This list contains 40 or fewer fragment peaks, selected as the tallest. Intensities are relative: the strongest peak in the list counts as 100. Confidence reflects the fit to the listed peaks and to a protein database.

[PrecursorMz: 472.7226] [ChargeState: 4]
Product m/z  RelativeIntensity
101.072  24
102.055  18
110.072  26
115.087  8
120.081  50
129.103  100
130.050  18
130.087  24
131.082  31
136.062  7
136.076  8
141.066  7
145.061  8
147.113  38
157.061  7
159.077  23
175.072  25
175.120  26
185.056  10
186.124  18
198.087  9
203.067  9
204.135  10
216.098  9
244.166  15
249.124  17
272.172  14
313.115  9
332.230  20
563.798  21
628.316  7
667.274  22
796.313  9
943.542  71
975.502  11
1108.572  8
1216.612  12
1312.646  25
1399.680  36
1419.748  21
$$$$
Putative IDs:
1. DSQSASGEERPPEADGKK (prob. 90%)
Modifications: none | Precursor error: +0.4 ppm | Protein: Protein PRRC2A (PRRC2A, P48634) | Position in protein: 360-377 | Organism: Homo sapiens | Observed mass: 1886.861 Da | Order not shown by the fragments: D1-S2, Q3-A5, E9-D15, G16-K17
Fragment annotation:
  101.072 immonium Q
  102.055 immonium E
  129.103 y1-H2O
  130.087 y1-NH3
  147.113 y1
  175.072 a2
  185.056 b2-H2O
  198.087 int(ASG-H2O)
  203.067 b2
  216.098 int(ASG)
  313.115 b3-H2O
  332.230 y3
  563.798 y10²⁺
  628.316 y11²⁺
  1108.572 y10-H2O
  1312.646 y12
  1399.680 y13

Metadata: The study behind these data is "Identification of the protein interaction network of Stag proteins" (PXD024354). The specimen is from Homo sapiens. Proteins were cut into peptides with trypsin. Source instrument: Q Exactive. The software merged each recognised isotope cluster into one peak at charge 1.